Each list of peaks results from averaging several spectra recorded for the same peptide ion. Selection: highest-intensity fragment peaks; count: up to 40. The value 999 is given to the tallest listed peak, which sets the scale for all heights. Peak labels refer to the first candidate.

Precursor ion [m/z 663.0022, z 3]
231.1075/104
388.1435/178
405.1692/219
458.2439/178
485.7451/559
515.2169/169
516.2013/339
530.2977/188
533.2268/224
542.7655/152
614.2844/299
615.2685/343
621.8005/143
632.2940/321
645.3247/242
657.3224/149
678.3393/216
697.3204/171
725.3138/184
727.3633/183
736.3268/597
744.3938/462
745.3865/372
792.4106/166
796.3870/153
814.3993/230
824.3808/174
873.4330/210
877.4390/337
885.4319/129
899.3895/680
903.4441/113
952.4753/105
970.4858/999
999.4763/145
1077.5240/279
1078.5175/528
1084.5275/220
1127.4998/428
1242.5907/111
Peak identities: 530.2977 y4 | 645.3247 y5 | 744.3938 y6 | 873.4330 y7 | 970.4858 y8 | 485.7451 y8++ | 1084.5275 y9 | 542.7655 y9++ | 1242.5907 y11 | 621.8005 y11++ | 678.3393 y12++ | 405.1692 b3 | 533.2268 b4 | 632.2940 b5 | 903.4441 b8 | 952.4753 y8-H2O | 388.1435 b3-NH3 | 515.2169 b4-H2O | 516.2013 b4-NH3 | 614.2844 b5-H2O | 615.2685 b5-NH3 | 727.3633 b6-H2O | 814.3993 b7-H2O | 885.4319 b8-H2O | 999.4763 b9-H2O | 657.3224 precursor-NH3+++ | 725.3138 internal PEVDHF | 745.3865 y6 isotope
Candidates, best first: {"QFEQVLSANPEVDHFVK": 0.99}
Mods: none; Monoisotopic mass: 1985.9847 Da; Backbone bonds with an ion: 10 of 16; Residues whose order the peaks leave open: Q1-E3, S7-A8, H14-K17

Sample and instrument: Sampled organism(s): Zea mays. Fragmentation = CID.